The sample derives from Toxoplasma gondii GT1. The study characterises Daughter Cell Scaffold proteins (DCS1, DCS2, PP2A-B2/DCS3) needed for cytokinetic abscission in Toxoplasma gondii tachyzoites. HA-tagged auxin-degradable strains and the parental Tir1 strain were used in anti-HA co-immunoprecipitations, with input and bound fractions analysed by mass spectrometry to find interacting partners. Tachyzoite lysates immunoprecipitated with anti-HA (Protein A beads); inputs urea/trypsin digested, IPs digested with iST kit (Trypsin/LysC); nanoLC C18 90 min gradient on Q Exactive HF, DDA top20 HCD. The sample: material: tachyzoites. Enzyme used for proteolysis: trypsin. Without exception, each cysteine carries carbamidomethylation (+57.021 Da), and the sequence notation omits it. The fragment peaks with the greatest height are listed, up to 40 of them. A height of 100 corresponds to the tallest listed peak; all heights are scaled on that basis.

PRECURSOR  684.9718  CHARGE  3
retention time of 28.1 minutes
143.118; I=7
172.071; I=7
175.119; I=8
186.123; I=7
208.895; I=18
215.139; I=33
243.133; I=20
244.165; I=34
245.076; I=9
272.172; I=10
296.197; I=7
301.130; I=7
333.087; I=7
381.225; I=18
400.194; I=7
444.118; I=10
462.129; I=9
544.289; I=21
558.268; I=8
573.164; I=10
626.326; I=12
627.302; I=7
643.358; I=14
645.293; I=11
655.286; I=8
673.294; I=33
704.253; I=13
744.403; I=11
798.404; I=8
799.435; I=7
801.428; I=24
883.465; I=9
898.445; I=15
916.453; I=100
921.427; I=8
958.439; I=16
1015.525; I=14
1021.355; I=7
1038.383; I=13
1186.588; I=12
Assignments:
internal GN	172.071
a_2	215.139
b_2	243.133
y_2	244.165
internal DE	245.076
internal YH	301.130
internal GCD	333.087
y_3	381.225
internal EGCD	462.129
y_4	544.289
y_5-NH3	626.326
y_5	643.358
b_6	704.253
y_6	744.403
y_7	801.428
y_8-H2O	898.445
y_8	916.453
y_9	1015.525
b_9-NH3	1021.355
b_9	1038.383
y_11	1186.588
Sequence: IEGCDEYGNVN[Deamidated]GTVYHPK
Confidence: 99%
Modifications: deamidation on N11 | Formula: C88H129N23O32S | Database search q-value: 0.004 | Protein match: Nuclease and tudor domain-containing protein (TGGT1_238050, S7URW3) | Protein positions: 341-358 | Species: Toxoplasma gondii | Observed mass: 2051.894 Da